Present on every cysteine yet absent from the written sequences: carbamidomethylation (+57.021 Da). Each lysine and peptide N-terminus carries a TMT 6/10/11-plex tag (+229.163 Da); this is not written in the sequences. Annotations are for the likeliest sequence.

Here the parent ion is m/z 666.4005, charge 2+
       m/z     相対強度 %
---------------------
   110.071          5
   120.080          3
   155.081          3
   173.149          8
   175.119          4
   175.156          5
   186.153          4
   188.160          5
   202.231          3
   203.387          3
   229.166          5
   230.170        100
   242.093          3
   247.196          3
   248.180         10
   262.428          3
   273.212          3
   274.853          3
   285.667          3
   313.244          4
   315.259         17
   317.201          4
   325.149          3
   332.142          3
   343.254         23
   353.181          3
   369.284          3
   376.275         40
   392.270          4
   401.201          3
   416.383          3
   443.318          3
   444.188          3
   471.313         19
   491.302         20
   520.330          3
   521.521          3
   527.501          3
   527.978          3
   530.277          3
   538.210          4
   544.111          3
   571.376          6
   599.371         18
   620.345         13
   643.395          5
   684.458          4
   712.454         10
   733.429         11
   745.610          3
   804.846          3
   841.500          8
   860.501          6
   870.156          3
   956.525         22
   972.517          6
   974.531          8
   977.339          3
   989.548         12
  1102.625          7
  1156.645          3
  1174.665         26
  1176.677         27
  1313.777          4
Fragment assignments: {"376.275": "y1", "491.302": "y2", "620.345": "y3", "733.429": "y4", "989.548": "y6", "343.254": "b1", "471.313": "b2", "599.371": "b3", "712.454": "b4", "841.500": "b5", "956.525": "b6", "972.517": "y6-NH3", "315.259": "a1", "443.318": "a2", "571.376": "a3", "684.458": "a4", "230.170": "cleaved tag"}
Putative IDs:
1. LQQLEDK: 99%
Chemical formula: C53[13C]8H104N12[15N]2O18; Error: +0.2 ppm; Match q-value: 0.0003

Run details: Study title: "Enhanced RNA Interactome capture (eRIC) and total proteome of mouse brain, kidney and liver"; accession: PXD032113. Sample organism: Mus musculus. Ex vivo enhanced RNA interactome capture (eRIC) was used to define the RNA-bound proteomes of mouse brain, kidney and liver, comparing UV-crosslinked organ cryosections with non-crosslinked controls and with the total proteome input. Cleaved with trypsin. The measurements were made on Orbitrap Fusion Lumos.